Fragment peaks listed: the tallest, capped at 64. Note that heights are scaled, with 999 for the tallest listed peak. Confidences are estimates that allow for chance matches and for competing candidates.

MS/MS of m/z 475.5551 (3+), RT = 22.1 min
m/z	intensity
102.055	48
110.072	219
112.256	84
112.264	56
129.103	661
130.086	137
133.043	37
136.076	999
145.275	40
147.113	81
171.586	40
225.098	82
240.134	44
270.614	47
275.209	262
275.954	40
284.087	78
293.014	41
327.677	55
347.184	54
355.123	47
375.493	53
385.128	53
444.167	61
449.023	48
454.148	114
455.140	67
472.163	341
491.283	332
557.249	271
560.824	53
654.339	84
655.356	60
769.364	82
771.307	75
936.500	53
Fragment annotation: 147.113 [y1]; 275.209 [y2]; 491.283 [y4]; 654.339 [y5]; 327.677 [y5^2+]; 769.364 [y6]; 385.128 [b3]; 472.163 [b4]; 771.307 [b7]; 129.103 [y1-H2O]; 130.086 [y1-NH3]; 454.148 [b4-H2O]; 133.043 [a1]; 444.167 [a4]; 225.098 [SH internal]; 102.055 [immonium E]; 110.072 [immonium H]; 136.076 [immonium Y]
Top candidate: C(cam)SHSIADYSEKK [confident]
Calculated mass: 1423.6402 Da
Share of listed intensity explained: 76%
Backbone bonds with an ion: 7 of 11
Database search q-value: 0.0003
Protein match: Malate dehydrogenase (TPE_1890, S6A8T0)
Location: 396-407
Neutral mass: 1423.643 Da
Order not fixed by the main ion series: C1-H3, I5-A6, S9-E10

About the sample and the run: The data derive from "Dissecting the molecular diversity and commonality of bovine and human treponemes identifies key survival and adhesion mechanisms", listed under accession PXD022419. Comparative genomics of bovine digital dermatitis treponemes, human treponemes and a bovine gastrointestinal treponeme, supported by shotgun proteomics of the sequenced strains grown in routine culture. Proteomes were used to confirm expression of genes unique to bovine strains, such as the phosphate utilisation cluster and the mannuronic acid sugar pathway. Sample details: organism: Treponema pedis; material: cell pellet. The peptides result from digestion with trypsin. Which instrument? Q Exactive.